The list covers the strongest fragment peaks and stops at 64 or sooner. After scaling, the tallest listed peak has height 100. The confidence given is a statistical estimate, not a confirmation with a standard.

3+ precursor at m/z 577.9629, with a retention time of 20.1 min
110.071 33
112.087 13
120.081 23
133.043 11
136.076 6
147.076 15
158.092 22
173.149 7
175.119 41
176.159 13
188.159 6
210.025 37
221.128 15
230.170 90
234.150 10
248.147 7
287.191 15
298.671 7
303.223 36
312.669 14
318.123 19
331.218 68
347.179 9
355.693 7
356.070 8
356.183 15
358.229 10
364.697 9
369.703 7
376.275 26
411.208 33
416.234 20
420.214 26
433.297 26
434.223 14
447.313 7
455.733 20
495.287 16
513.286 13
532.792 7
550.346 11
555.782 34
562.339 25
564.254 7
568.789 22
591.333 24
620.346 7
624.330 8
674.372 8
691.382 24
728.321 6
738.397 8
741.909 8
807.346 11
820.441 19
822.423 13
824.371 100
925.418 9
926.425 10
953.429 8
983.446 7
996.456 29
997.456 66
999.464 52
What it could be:
- [TMT6plex]-QHESQAMEEGK[TMT6plex] (0.99)
Modifications: a TMT 6/10/11-plex tag on the N-terminus and a TMT 6/10/11-plex tag on K11
Molecular formula: C66[13C]8H120N18[15N]2O25S
Calculated mass: 1730.8663 Da
Mass error: +0.3 ppm
Matched intensity: 30%
Neutral mass: 1730.867 Da
Peaks accounted for:
110.071 33 immonium H
112.087 13 ?
120.081 23 ?
133.043 11 ?
136.076 6 ?
147.076 15 ?
158.092 22 ?
173.149 7 ?
175.119 41 ?
176.159 13 ?
188.159 6 ?
210.025 37 ?
221.128 15 ?
230.170 90 intact tag
234.150 10 ?
248.147 7 b(2)^2+
287.191 15 ?
298.671 7 ?
303.223 36 ?
312.669 14 b(3)^2+
318.123 19 ?
331.218 68 ?
347.179 9 b(4)-18^2+
355.693 7 ?
356.070 8 ?
356.183 15 b(4)^2+
358.229 10 b(1)
364.697 9 ?
369.703 7 ?
376.275 26 y(1)
411.208 33 b(5)-18^2+
416.234 20 ?
420.214 26 b(5)^2+
433.297 26 y(2)
434.223 14 ?
447.313 7 ?
455.733 20 b(6)^2+
495.287 16 b(2)
513.286 13 ?
532.792 7 ?
550.346 11 ?
555.782 34 ?
562.339 25 y(3)
564.254 7 ?
568.789 22 ?
591.333 24 ?
620.346 7 ?
624.330 8 b(3)
674.372 8 ?
691.382 24 y(4)
728.321 6 ?
738.397 8 ?
741.909 8 ?
807.346 11 ?
820.441 19 ?
822.423 13 y(5)
824.371 100 ?
925.418 9 ?
926.425 10 ?
953.429 8 ?
983.446 7 ?
996.456 29 ?
997.456 66 ?
999.464 52 ?

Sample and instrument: Taxon: Mus musculus. The sample: strain: C57BL/6N; sex: male and female mixed in TMT set. Protein digestion was performed with trypsin. The peptide ions were fragmented by HCD; the mass spectrometer was Orbitrap Exploris 240.